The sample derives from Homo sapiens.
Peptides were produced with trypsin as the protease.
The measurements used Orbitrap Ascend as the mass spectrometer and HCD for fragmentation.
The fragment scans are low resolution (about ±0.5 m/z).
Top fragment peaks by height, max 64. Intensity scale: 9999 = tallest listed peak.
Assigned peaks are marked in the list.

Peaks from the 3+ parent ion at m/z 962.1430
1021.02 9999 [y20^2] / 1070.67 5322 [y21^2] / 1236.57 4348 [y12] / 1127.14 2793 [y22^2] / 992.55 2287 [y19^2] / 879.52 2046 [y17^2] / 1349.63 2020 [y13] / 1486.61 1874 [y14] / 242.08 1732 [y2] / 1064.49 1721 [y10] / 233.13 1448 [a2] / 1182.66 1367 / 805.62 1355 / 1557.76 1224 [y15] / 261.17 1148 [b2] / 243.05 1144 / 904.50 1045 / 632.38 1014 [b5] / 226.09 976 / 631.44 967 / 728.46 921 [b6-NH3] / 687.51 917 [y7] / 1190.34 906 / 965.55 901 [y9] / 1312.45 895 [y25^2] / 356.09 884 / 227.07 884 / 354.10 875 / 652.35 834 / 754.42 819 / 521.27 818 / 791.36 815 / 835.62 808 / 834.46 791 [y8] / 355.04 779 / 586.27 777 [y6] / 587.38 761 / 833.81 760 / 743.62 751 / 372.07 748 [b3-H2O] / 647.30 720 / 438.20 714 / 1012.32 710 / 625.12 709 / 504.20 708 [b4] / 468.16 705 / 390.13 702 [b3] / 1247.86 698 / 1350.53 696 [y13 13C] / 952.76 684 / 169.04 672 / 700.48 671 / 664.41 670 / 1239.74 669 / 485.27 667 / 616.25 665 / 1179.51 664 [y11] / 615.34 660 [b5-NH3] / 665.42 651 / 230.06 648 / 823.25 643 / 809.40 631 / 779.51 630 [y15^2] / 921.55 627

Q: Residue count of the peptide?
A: It contains 27 residues.

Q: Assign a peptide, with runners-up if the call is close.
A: LFENQLVGPESIAHIGDVMFTGTADGR[Label:13C(6)15N(4)]
How sure: very high, 99%
Other contenders: nothing close

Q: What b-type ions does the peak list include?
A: b2, b3, b4 and b5.